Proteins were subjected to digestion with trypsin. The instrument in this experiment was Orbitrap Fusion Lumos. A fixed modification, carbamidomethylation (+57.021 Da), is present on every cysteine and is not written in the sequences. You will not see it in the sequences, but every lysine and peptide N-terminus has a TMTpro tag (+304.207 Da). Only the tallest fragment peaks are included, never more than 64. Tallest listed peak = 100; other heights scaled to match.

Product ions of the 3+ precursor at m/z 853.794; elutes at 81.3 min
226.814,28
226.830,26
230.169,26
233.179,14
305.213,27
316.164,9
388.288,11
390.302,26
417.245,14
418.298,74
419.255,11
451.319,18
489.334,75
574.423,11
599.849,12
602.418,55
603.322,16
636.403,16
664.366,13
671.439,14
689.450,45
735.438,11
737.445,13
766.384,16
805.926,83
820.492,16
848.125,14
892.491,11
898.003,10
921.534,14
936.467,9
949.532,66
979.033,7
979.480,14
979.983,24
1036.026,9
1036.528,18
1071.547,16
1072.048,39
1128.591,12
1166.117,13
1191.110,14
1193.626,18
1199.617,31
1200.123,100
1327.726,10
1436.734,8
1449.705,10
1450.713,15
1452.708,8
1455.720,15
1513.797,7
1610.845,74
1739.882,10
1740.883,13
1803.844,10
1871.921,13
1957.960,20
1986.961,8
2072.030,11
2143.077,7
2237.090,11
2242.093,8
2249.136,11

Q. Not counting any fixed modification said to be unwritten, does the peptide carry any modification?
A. Negative.

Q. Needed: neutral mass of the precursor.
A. Applying (m/z − 1.00728) × 3 yields 2558.360 Da.

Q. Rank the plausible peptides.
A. LAISMEPGEEKYWLER
Match probability: 99%
Could also be: none found

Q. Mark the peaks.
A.
305.213  intact tag
390.302  a1
417.245  y3
418.298  b1
489.334  b2
574.423  a3
599.849  y6++
602.418  b3
603.322  y4
664.366  y7++
671.439  b4-H2O
689.450  b4
766.384  y5
805.926  y10++
820.492  b5
848.125  p-NH3+++
921.534  a6
949.532  b6
979.033  b12++
979.480  y13++
979.983  y13++ isotope
1036.026  y14++
1036.528  y14++ isotope
1071.547  y15++
1072.048  y15++ isotope
1327.726  y7
1513.797  y9
1610.845  y10
1739.882  y11
1740.883  y11 isotope
1957.960  y13

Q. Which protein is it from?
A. Type II secretion system protein GspH (Bd1590, Q6MMN6), residues 65 to 80.

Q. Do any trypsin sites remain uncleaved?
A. Count: 1. Location: after K11.

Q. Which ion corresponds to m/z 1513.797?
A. The peak at m/z 1513.797 is assigned to y9, which represents the last 9 residues (GEEKYWLER), charge 1+.

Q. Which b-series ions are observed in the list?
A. b1, b2, b3, b4, b5, b6 and b12.